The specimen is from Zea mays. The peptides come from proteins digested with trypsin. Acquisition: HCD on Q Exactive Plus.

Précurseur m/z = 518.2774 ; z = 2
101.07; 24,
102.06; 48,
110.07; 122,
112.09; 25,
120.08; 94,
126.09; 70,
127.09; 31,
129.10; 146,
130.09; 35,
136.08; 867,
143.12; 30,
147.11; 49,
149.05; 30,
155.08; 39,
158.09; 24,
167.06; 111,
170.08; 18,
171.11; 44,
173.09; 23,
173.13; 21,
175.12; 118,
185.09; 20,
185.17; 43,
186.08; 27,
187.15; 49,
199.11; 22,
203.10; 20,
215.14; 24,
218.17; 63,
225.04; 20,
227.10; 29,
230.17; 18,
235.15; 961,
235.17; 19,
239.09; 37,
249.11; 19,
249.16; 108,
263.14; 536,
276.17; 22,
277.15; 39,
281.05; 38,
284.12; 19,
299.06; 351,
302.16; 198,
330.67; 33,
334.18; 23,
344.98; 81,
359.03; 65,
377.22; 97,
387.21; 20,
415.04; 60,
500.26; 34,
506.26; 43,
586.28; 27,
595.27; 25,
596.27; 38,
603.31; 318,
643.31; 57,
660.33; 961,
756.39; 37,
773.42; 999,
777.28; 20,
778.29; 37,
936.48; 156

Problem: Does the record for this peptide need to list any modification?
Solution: No modifications to list.

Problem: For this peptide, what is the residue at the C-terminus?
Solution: Arginine (R)

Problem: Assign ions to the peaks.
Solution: E immonium 102.06, R-NH3 immonium 112.09, internal-GP-CO 127.09, Y immonium 136.08, internal-LG-CO 143.12, internal-GP 155.08, y1-NH3 158.09, internal-LG 171.11, y1 175.12, internal-TT-H2O 185.09, internal-PE-CO 199.11, internal-TT 203.10, internal-PE 227.10, a2 235.15, internal-YL-CO 249.16, b2 263.14, y2 276.17, internal-YL 277.15, internal-GPE 284.12, y5^2+ 302.16, y6^2+ 330.67, internal-YLG 334.18, y3 377.22, y7^2+ 387.21, y4 506.26, y5-NH3 586.28, y5 603.31, y6-NH3 643.31, y6 660.33, y7-NH3 756.39, y7 773.42, y8 936.48

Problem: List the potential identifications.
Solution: VYLGPETTR
Confidence in the match: confident, 99%

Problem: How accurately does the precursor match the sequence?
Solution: The m/z should be 518.2771 in theory, so the error is +0.6 ppm.